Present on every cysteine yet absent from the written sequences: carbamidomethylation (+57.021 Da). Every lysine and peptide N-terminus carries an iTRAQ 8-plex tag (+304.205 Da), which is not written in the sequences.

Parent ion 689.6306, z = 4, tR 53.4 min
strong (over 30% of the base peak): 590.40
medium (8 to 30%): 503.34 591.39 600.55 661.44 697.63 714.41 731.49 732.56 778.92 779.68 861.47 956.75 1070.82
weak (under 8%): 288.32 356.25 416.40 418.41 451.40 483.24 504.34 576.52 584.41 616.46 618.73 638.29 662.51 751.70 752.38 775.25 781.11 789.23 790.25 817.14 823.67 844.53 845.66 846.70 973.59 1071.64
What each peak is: 288.32 y2, 416.40 y3, 503.34 y4, 616.46 y5, 731.49 y6, 844.53 y7, 973.59 y8, 600.55 y10²⁺, 576.52 b5²⁺, 697.63 b7²⁺, 778.92 b8²⁺, 956.75 b11²⁺, 1070.82 b13²⁺, 714.41 y6-NH3, 504.34 y4+i, 732.56 y6+i
Candidate sequences:
1. KLDVSIEM(+31.99)PEELDISQLR [high]
PTMs: dioxidation on M8
Molecular formula: C105[13C]14H203N29[15N]2O40S
Precursor error: -0.1 ppm
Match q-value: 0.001
Protein: Ubiquitin carboxyl-terminal hydrolase (Usp5, A6ILL7)

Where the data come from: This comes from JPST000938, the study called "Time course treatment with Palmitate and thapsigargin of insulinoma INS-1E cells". organism=Rattus rattus. Recorded for this sample: material: INS-1E insulinoma cells; strain: INS-1E. enzyme=trypsin. Setup: LTQ Orbitrap Velos, CID. Fragment m/z values are accurate only to about 0.5.